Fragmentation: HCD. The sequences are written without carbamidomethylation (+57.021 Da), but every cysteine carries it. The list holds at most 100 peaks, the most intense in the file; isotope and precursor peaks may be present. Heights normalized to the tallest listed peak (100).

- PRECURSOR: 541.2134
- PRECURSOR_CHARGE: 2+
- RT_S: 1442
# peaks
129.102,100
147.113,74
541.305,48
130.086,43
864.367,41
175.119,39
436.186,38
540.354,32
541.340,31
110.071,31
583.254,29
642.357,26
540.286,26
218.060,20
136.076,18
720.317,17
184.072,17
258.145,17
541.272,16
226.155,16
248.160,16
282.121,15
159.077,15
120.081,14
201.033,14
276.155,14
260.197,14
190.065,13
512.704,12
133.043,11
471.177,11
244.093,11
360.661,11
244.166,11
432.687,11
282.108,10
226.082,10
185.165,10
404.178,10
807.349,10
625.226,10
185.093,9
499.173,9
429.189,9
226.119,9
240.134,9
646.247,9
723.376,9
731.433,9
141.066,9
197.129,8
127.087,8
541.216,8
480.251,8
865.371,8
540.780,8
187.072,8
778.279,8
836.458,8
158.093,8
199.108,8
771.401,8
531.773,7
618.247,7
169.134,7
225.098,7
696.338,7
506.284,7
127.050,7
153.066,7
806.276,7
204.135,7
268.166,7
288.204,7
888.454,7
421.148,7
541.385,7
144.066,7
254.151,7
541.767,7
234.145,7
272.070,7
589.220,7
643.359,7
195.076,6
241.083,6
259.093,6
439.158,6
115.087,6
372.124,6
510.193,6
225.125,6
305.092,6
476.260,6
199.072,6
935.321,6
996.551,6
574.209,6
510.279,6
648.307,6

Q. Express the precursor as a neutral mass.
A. It comes to 1080.412 Da, via (m/z − 1.00728) × 2.

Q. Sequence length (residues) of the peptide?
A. Its length is 9 residues.

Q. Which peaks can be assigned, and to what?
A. imm(H) = 110.071, imm(F) = 120.081, y1-18 = 129.102, y1-17 = 130.086, imm(C(cam)) = 133.043, y1 = 147.113, a2 = 190.065, b2 = 218.060, b5-18(2+) = 241.083, y2-18 = 258.145, y2 = 276.155, GSH internal = 282.121, CGS internal = 305.092, y5(2+) = 360.661, y6(2+) = 404.178, GSHF internal = 429.189, y7(2+) = 432.687, y3 = 436.186, a5 = 471.177, b5 = 499.173, y8(2+) = 512.704, precursor(2+) = 541.216, HFCE internal = 574.209, y4 = 583.254, a6 = 618.247, b6 = 646.247, y5 = 720.317, a7 = 778.279, b7 = 806.276, y6 = 807.349, y7 = 864.367, y7 isotope = 865.371, b8 = 935.321

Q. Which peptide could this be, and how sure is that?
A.
  GCGSHFCEK (firm, 99%)

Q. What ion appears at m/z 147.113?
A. Peak at m/z 147.113, assigned y1: the last residue (K), charge 1+.